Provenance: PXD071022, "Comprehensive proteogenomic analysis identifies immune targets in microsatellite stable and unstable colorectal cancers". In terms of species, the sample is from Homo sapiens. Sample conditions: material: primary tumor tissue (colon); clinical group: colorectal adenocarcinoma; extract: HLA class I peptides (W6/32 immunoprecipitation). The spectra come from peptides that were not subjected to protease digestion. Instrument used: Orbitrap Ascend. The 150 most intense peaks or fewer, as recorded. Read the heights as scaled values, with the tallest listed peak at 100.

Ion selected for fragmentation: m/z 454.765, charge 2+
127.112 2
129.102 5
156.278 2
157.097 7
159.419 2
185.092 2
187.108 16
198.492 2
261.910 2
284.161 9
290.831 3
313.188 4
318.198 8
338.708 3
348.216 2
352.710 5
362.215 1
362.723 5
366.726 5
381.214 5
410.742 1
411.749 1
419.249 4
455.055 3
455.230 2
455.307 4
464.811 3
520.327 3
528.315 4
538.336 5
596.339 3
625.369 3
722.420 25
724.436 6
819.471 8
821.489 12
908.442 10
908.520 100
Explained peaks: 908.520 p, 722.420 b(7), 187.108 y(2), 821.489 y(8), 284.161 y(3), 819.471 b(8), 157.097 a(2), 724.436 y(7), 381.214 y(4), 352.710 b(7)-H2O++, 362.723 y(7)++, 538.336 int(PKKSP), 528.315 b(5), 313.188 b(3), 625.369 b(6), 596.339 y(6), 185.092 b(2)
Matches: {"SPKKSPPPA": "99%"}
Mods: none | Chemical formula: C41H69N11O12 | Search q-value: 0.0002 | Source protein: NAD-dependent protein deacetylase sirtuin-2 (SIRT2, Q8IXJ6) | Organism: Homo sapiens | Precursor neutral mass: 907.515 Da | Order taken from the database: K4-S5